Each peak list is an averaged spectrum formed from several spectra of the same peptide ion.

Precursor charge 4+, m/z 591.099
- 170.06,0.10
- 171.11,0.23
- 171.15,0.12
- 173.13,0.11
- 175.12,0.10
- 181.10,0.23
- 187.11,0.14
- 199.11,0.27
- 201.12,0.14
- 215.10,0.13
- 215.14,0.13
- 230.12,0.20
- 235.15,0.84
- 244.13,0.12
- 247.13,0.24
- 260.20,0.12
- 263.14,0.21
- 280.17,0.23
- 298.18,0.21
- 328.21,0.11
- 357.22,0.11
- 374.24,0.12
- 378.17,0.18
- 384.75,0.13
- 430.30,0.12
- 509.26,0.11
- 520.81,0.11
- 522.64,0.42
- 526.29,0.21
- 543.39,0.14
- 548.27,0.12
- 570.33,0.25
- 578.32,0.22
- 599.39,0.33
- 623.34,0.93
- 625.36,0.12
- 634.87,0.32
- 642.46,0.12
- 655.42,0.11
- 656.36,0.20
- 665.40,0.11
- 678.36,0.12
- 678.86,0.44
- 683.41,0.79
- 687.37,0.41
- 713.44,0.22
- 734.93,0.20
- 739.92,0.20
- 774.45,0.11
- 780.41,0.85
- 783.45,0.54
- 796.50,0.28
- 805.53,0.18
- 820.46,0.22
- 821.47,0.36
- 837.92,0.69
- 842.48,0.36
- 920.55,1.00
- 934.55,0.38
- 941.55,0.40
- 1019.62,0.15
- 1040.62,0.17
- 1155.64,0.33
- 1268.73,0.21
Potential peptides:
1. LKDGVGLLPTVLDVVENPKNLK	very strong
Modifications: none
Elemental formula: C107H185N27O32
Calculated monoisotopic mass: 2360.3679 Da
Bond coverage: 14 of 21
Order not shown by the fragments: L1-D3, G4-G6, T10-V11, P18-K19, L21-K22
Fragment assignments: 199.11 b4-NH3++, 260.20 y2, 280.17 int(PTV-H2O), 298.18 int(PTV), 357.22 b3, 374.24 y3, 520.81 y9++, 522.64 y14+++, 526.29 int(PTVLD), 570.33 b6, 578.32 y10++, 599.39 y5, 625.36 int(PTVLDV), 634.87 y11++, 655.42 a7, 665.40 b7-H2O, 683.41 b7, 713.44 y6, 734.93 y13++, 774.45 y14-H2O++, 783.45 y14++, 796.50 b8, 842.48 y7, 941.55 y8, 1040.62 y9, 1155.64 y10, 1268.73 y11

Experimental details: The specimen is from Escherichia coli. How were the ions fragmented? By HCD.